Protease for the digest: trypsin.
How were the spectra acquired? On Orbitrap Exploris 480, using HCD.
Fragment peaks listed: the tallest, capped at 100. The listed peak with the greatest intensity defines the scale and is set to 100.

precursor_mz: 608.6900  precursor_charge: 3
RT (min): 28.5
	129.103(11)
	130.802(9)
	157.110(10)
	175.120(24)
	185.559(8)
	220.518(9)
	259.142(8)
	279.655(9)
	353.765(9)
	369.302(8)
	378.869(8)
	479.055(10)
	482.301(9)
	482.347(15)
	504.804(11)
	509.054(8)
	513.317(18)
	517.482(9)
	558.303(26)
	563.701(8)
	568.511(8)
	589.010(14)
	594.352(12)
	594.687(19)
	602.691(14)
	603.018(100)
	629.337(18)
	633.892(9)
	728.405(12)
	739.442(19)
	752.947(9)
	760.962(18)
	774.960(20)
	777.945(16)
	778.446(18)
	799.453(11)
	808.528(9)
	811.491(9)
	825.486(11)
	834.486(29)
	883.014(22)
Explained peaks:
175.120: y1+ +R
558.303: y6+
279.655: y6++
629.337: y7+ +A
728.405: y8+ +V
799.453: y9+ +A
777.945: y16++
834.486: y17++ +L
482.347: b4+
513.317: b9++
633.892: b12++ +AVA
739.442: b15++ +PGG
774.960: b16++ +A
825.486: b17++ +T
157.110: y1-H2O+
259.142: y2-NH3+
504.804: b9-NH3++
602.691: parent-H2O+++
603.018: parent-NH3+++
778.446: y16++ iso1
What it could be:
- RLLVTSQARAVAPGGATR, very high
Elemental formula: C77H138N28O23
Measured neutral mass: 1823.048 Da
Order taken from the database: L3-V4, T5-R9, P13-G15